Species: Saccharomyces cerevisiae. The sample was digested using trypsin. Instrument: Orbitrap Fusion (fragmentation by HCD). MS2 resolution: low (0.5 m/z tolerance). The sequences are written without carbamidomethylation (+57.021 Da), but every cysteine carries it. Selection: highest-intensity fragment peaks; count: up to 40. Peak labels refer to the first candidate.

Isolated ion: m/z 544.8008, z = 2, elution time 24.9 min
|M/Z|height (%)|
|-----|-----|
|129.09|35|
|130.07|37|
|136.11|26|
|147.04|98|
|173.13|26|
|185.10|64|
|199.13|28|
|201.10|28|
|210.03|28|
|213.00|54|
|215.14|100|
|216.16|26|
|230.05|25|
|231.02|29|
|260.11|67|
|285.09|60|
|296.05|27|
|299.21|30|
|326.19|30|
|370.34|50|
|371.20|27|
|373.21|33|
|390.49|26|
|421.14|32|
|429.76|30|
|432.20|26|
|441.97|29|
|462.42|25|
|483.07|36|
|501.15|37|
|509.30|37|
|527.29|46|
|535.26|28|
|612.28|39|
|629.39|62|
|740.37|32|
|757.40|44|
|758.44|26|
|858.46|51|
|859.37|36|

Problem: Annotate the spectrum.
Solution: y1 +K = 147.04; y2 +L = 260.11; y3 +L = 373.21; y4 +Q = 501.15; y5 +Q = 629.39; y6 +Q = 757.40; y7 +T = 858.46; y7^2 = 429.76; b2 +ET = 231.02; y1-18 = 129.09; b2-18 = 213.00; y6 13C = 758.44; y7 13C = 859.37

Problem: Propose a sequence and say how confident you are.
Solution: ETTQQQLLK
Estimated probability: 99%

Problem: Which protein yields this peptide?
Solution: SAGA complex subunit SGF11 (SGF11, Q03067), residues 31 to 39.